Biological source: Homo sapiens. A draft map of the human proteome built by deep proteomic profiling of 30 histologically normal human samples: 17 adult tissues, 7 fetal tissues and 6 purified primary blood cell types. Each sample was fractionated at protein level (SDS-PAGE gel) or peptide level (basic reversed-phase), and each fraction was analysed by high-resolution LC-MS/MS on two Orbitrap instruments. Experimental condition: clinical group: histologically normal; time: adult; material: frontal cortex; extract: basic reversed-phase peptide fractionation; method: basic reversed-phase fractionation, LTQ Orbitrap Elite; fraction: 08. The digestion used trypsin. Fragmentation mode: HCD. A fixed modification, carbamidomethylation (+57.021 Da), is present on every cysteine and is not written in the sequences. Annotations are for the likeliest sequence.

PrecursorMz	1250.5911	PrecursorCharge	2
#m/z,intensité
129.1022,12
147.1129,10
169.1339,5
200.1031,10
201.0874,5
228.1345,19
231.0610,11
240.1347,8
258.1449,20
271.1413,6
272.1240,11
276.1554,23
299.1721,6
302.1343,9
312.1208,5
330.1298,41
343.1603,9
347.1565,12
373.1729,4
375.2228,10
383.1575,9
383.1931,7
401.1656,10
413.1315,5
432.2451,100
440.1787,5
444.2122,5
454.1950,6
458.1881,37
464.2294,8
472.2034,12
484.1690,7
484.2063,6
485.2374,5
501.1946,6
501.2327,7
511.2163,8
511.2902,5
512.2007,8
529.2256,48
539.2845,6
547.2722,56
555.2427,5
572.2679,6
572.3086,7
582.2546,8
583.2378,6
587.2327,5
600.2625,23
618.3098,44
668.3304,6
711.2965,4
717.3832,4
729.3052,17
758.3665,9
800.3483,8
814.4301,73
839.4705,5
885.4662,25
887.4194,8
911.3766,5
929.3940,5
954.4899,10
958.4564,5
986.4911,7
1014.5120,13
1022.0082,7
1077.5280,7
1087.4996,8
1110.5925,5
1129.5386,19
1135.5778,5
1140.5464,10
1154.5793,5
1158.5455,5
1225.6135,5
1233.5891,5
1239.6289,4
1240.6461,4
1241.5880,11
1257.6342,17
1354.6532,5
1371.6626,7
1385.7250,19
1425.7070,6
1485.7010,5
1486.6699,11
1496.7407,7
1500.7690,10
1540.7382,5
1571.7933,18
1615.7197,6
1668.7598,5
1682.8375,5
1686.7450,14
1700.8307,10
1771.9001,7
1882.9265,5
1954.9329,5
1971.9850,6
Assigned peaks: y1-H2O (129.1022) | y1 (147.1129) | int(QA) (200.1031) | int(AE) (201.0874) | int(VQ) (228.1345) | b2 (231.0610) | y2-H2O (258.1449) | int(QAA) (271.1413) | int(AAE) (272.1240) | y2 (276.1554) | int(VQA) (299.1721) | a3 (302.1343) | b3-H2O (312.1208) | b3 (330.1298) | int(DVQ) (343.1603) | int(KDE) (373.1729) | y3 (375.2228) | int(PVAD) (383.1931) | int(AEAE) (401.1656) | y4 (432.2451) | b4-H2O (440.1787) | int(EAN[Deamidated]K) (444.2122) | b4 (458.1881) | a5 (501.2327) | b5-H2O (511.2163) | b5-NH3 (512.2007) | b5 (529.2256) | int(PVADGV) (539.2845) | y5 (547.2722) | a6 (572.2679) | b6-H2O (582.2546) | b6-NH3 (583.2378) | b6 (600.2625) | y6 (618.3098) | b7-H2O (711.2965) | y7 (717.3832) | b7 (729.3052) | b8 (800.3483) | y8 (814.4301) | y9 (885.4662) | b9-H2O (911.3766) | b9 (929.3940) | y10 (1014.5120) | y11 (1129.5386) | y12-H2O (1239.6289) | precursor-H2O++ (1241.5880) | y12 (1257.6342) | y13 (1385.7250) | b14 (1486.6699) | y15 (1571.7933) | b15 (1615.7197) | y16-H2O (1682.8375) | b16 (1686.7450) | y16 (1700.8307) | y19-NH3 (1954.9329)
Assignment: DDVQAAEAEAN[Deamidated]KKDEAPVADGVEK
Match probability: 99%
Elemental formula: C103H166N28O44
Calculated monoisotopic mass: 2499.1613 Da
Precursor error: +2.5 ppm
Cleavages seen: 21 of 23
Source protein: Neuromodulin (GAP43, P17677)
Position in protein: 57-80
Organism: Homo sapiens